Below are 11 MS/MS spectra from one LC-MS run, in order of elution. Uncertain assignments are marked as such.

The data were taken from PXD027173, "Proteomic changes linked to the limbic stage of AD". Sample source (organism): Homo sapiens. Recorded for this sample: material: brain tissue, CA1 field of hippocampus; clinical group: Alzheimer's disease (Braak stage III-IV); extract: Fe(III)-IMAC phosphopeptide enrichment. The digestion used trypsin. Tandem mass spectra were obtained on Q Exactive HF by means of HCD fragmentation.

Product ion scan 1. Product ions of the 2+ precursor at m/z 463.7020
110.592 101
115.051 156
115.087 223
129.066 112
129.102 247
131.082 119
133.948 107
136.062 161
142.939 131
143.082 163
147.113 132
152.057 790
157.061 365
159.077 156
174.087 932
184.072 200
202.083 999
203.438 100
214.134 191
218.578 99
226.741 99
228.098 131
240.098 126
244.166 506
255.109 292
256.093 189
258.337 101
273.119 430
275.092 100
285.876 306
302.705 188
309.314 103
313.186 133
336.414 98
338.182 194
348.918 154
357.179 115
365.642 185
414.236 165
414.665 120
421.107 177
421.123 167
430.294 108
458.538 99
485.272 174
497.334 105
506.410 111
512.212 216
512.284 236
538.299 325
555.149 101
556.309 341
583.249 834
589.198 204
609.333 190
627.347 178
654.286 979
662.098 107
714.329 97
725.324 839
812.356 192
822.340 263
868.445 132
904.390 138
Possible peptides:
- NSAAATS[+79.9663]PK: 98%
Observed mass: 925.389 Da | Stretches of unproven order: T6-S7
Peak assignments:
- y1, 147.113
- y2, 244.166
- y4, 512.212
- y5, 583.249
- y6, 654.286
- y7, 725.324
- y8, 812.356
- b2, 202.083
- b3, 273.119
- y1-H2O, 129.102
- y3-H3PO4, 313.186
- y4-H3PO4, 414.236
- y5-H3PO4, 485.272
- y6-H3PO4, 556.309
- y7-H3PO4, 627.347
- b2-H2O, 184.072
- b3-H2O, 255.109
- b3-NH3, 256.093
- a2, 174.087
- int. AA-CO, 115.087
- int. SA-CO, 131.082
- int. AA, 143.082
- int. SA, 159.077

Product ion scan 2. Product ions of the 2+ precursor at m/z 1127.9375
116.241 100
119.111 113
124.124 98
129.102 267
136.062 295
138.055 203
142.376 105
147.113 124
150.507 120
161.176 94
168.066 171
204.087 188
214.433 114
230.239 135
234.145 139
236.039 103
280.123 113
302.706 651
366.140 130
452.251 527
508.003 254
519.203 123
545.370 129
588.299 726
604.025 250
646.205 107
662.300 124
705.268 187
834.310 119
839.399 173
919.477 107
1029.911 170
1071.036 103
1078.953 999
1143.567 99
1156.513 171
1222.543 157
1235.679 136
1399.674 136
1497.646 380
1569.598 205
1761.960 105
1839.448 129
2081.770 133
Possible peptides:
- SSQESGEETGS[+79.9663]QENHPQESK: 80%
- SSQESGEET[+79.9663]GSQENHPQESK: 10%
Observed mass: 2253.860 Da
Peak assignments (first sequence):
- y1, 147.113
- y2, 234.145
- y5, 588.299
- y7, 839.399
- b5, 519.203
- b7, 705.268
- b8, 834.310
- y1-H2O, 129.102
- y11-H3PO4, 1222.543
- y12-H3PO4²⁺, 662.300
- b15-H3PO4, 1569.598
- parent-H3PO4²⁺, 1078.953

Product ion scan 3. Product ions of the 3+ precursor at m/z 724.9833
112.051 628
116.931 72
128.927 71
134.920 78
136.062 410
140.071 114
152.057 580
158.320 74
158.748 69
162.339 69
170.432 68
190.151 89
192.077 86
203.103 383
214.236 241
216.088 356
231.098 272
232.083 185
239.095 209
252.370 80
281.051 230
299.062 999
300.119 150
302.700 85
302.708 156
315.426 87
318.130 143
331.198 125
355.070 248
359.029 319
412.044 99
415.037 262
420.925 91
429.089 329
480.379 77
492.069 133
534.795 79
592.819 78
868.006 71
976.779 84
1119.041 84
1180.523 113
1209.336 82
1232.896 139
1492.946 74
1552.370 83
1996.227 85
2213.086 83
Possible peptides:
- TESVTSGPM[+15.9949]SPEGSPSKS[+79.9663]PSK: 25%
- TESVTSGPM[+15.9949]SPEGS[+79.9663]PSKSPSK: 25%
- TESVTSGPM[+15.9949]SPEGSPS[+79.9663]KSPSK: 10%
- something else: 40%
Observed mass: 2171.928 Da
Peak assignments (first sequence):
- y3, 331.198
- y11, 1180.523
- b2, 231.098
- b3, 318.130
- b3-H2O, 300.119
- a2, 203.103

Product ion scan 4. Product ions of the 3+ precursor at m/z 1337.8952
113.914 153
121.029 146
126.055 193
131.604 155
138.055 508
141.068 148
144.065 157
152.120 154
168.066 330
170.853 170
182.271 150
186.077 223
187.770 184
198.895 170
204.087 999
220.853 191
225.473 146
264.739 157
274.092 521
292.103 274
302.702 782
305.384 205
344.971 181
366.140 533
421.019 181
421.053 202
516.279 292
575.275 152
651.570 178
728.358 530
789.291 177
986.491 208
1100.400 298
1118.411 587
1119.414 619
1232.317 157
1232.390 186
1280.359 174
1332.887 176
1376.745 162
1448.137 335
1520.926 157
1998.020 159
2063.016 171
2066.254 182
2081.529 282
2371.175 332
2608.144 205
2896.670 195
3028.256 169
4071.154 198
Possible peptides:
- EDEKGDDVDDPENQNSALADTDASGGLTKES[+79.9663]PDTNGPK: 45%
- something else: 55%
Observed mass: 4010.664 Da
Peak assignments:
- y5, 516.279
- y7, 728.358
- b7, 789.291
- b10, 1118.411
- b10-H2O, 1100.400
- b10 isotope, 1119.414

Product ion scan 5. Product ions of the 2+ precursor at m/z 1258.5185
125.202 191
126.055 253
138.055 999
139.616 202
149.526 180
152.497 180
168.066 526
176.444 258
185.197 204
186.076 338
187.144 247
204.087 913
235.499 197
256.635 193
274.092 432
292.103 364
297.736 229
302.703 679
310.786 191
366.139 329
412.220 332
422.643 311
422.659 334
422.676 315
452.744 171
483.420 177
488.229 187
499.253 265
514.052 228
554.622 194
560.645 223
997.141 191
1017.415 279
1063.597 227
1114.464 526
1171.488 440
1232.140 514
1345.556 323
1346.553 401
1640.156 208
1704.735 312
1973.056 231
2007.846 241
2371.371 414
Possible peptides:
- TLSQSSESGT[+79.9663]LSSGPPGHTMEVSC[+57.0215]: 15%
- TLS[+79.9663]QSSESGTLSSGPPGHTMEVSC[+57.0215]: 10%
- TLSQSSES[+79.9663]GTLSSGPPGHTMEVSC[+57.0215]: 10%
- T[+79.9663]LSQSSESGTLSSGPPGHTMEVSC[+57.0215]: 10%
- something else: 55%
Observed mass: 2515.022 Da
Peak assignments (first sequence):
- y9, 1017.415
- y10, 1114.464
- b11, 1171.488
- b13, 1345.556
- b4-H2O, 412.220
- b5-H2O, 499.253
- a2, 187.144
- b13 isotope, 1346.553

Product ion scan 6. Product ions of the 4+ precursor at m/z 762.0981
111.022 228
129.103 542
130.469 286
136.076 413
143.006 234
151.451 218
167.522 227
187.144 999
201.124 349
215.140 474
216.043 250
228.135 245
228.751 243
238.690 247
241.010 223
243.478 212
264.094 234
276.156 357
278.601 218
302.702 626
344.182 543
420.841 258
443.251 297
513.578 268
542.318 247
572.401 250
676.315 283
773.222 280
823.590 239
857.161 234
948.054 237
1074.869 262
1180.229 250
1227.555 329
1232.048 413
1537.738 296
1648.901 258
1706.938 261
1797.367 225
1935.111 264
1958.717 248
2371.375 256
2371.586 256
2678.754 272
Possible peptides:
- TLEVVS[+79.9663]PSQSVTGSAGHTPYYQSPTDEK: 25%
- TLEVVSPSQSVTGSAGHT[+79.9663]PYYQSPTDEK: 15%
- TLEVVSPSQS[+79.9663]VTGSAGHTPYYQSPTDEK: 15%
- TLEVVSPS[+79.9663]QSVTGSAGHTPYYQSPTDEK: 10%
- something else: 35%
Observed mass: 3044.363 Da
Peak assignments (first sequence):
- y2, 276.156
- y6, 676.315
- y10, 1227.555
- b2, 215.140
- b3, 344.182
- b4, 443.251
- b5, 542.318
- y1-H2O, 129.103
- a2, 187.144
- imm Y, 136.076

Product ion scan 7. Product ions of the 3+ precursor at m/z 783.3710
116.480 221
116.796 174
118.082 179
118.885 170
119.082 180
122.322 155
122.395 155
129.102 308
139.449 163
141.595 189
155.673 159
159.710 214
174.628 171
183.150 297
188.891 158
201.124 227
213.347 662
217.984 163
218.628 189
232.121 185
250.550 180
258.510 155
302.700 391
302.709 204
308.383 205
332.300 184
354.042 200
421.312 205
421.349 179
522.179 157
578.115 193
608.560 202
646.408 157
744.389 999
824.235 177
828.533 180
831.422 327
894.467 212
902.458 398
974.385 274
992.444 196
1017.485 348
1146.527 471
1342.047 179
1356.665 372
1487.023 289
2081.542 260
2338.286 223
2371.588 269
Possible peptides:
- SKT[+79.9663]PPSNLSPIEDASPTEELR: 35%
- S[+79.9663]KTPPSNLSPIEDASPTEELR: 30%
- SKTPPS[+79.9663]NLSPIEDASPTEELR: 10%
- SKTPPSNLS[+79.9663]PIEDASPTEELR: 10%
Observed mass: 2347.091 Da
Peak assignments (first sequence):
- y6, 744.389
- y7, 831.422
- y8, 902.458
- y9, 1017.485
- y10, 1146.527
- y12, 1356.665
- b9, 992.444
- b9-H3PO4, 894.467

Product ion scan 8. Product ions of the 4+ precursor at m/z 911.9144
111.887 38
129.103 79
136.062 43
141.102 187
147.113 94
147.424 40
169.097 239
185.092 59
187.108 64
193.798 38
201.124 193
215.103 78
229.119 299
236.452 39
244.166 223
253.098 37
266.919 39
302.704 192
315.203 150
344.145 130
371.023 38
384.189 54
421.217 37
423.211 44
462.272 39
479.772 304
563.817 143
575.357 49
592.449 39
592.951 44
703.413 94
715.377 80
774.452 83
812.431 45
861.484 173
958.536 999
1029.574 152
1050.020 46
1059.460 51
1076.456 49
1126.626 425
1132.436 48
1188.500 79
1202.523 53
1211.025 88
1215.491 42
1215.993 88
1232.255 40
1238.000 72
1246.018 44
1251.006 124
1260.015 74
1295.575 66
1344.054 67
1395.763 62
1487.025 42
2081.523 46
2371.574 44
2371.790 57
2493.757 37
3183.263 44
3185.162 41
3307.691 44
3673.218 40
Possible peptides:
- VEDATEREEEGDEGGQTHLS[+79.9663]PTAPAPSAQLFAPK: 90%
- VEDATEREEEGDEGGQT[+79.9663]HLSPTAPAPSAQLFAPK: 10%
Observed mass: 3643.628 Da | Stretches of unproven order: V1-E2, A4-E9, G11-G14, G15-S20, P21-A23
Peak assignments (first sequence):
- y1, 147.113
- y2, 244.166
- y3, 315.203
- y4, 462.272
- y5, 575.357
- y6, 703.413
- y7, 774.452
- y8, 861.484
- y9, 958.536
- y9²⁺, 479.772
- y10, 1029.574
- y11, 1126.626
- y11²⁺, 563.817
- y14, 1395.763
- y20²⁺, 1050.020
- b2, 229.119
- b3, 344.145
- b9, 1059.460
- b10, 1188.500
- b23²⁺, 1260.015
- b25²⁺, 1344.054
- y1-H2O, 129.103
- b20-H3PO4²⁺, 1076.456
- b22-H2O²⁺, 1215.491
- b22-NH3²⁺, 1215.993
- b23-H3PO4²⁺, 1211.025
- b23-H2O²⁺, 1251.006
- a2, 201.124
- int. AP-CO, 141.102
- int. AP, 169.097
- int. PS, 185.092
- int. PSAQ, 384.189

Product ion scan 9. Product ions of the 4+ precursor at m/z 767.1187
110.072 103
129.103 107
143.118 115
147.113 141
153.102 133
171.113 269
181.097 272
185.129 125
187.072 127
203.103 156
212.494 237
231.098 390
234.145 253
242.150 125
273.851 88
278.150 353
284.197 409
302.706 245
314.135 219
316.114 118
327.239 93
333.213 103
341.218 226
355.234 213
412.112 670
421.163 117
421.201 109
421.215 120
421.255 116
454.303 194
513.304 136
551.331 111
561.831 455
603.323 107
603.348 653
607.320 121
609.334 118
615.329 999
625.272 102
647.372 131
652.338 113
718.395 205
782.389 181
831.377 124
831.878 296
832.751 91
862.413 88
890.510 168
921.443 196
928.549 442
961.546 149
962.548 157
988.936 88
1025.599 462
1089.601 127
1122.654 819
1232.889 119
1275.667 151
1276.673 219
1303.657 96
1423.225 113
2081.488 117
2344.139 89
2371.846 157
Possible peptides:
- LGIAVIHGEAQDAES[+79.9663]DLVDGRHSPPM[+15.9949]VR: 55%
- LGIAVIHGEAQDAESDLVDGRHS[+79.9663]PPM[+15.9949]VR: 30%
Observed mass: 3064.446 Da
Peak assignments (first sequence):
- y5, 615.329
- y14²⁺, 831.377
- y17²⁺, 988.936
- b2, 171.113
- b3, 284.197
- b4, 355.234
- b5, 454.303
- b9, 890.510
- b10, 961.546
- b11, 1089.601
- b13, 1275.667
- y5-CH4SO, 551.331
- y14-H3PO4²⁺, 782.389
- b2-H2O, 153.102
- a2, 143.118
- a4, 327.239
- int. GIA, 242.150
- int. DAE, 316.114
- int. GIAV, 341.218
- int. AVIH, 421.255
- imm H, 110.072
- b10 isotope, 962.548
- b13 isotope, 1276.673

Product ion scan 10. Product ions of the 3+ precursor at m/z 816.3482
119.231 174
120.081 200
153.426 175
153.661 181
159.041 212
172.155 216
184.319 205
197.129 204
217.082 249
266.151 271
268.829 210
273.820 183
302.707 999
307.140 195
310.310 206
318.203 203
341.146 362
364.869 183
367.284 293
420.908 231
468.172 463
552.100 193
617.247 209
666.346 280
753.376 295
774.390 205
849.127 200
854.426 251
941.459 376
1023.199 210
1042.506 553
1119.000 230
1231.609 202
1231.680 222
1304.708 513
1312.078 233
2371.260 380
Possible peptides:
- [-17.0265]-QGSPDQVS[+79.9663]PVSEMTSTSLYQDK: 75%
- [-17.0265]-QGSPDQVSPVS[+79.9663]EMTSTSLYQDK: 15%
Observed mass: 2446.023 Da
Peak assignments (first sequence):
- y5, 666.346
- y6, 753.376
- y7, 854.426
- y8, 941.459
- y9, 1042.506
- b5, 468.172
- int. PDQ, 341.146

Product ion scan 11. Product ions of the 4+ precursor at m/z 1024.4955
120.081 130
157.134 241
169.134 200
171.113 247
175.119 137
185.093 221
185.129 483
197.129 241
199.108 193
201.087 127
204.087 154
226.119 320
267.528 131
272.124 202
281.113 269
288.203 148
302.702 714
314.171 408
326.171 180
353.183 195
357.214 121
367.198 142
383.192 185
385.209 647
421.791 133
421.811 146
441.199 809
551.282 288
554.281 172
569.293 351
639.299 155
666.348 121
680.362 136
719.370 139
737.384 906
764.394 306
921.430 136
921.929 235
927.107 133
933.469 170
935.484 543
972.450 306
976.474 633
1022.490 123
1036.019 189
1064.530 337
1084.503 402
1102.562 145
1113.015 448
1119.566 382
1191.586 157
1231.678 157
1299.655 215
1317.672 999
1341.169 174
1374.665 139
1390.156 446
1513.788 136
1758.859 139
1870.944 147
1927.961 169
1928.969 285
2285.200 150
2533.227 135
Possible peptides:
- LAEAPSPAPTPSPTPVEDLGPQTSTS[+79.9663]PGRLSPDFAEELR: 45%
- LAEAPSPAPTPSPTPVEDLGPQTS[+79.9663]TSPGRLSPDFAEELR: 20%
- LAEAPSPAPTPSPTPVEDLGPQTSTSPGRLS[+79.9663]PDFAEELR: 15%
- LAEAPSPAPTPSPTPVEDLGPQTST[+79.9663]SPGRLSPDFAEELR: 10%
Observed mass: 4093.953 Da
Peak assignments (first sequence):
- y1, 175.119
- y2, 288.203
- y6, 764.394
- y8, 976.474
- y16²⁺, 921.430
- y19²⁺, 1084.503
- y20²⁺, 1113.015
- b2, 185.129
- b3, 314.171
- b4, 385.209
- b6, 569.293
- b7, 666.348
- b8, 737.384
- b10, 935.484
- b12, 1119.566
- b14, 1317.672
- b16, 1513.788
- b19, 1870.944
- b20, 1927.961
- b4-H2O, 367.198
- b6-H2O, 551.282
- b8-H2O, 719.370
- b14-H2O, 1299.655
- a2, 157.134
- a4, 357.214
- int. PV-CO, 169.134
- int. LG, 171.113
- int. PS, 185.093
- int. PV, 197.129
- int. PT, 199.108
- int. AE, 201.087
- int. PQ, 226.119
- int. AEA, 272.124
- int. PVE, 326.171
- int. APSP, 353.183
- int. PTPS, 383.192
- int. PVED, 441.199
- int. PVEDL, 554.281
- int. PTPVED, 639.299
- imm F, 120.081
- y16²⁺ isotope, 921.929
- b20 isotope, 1928.969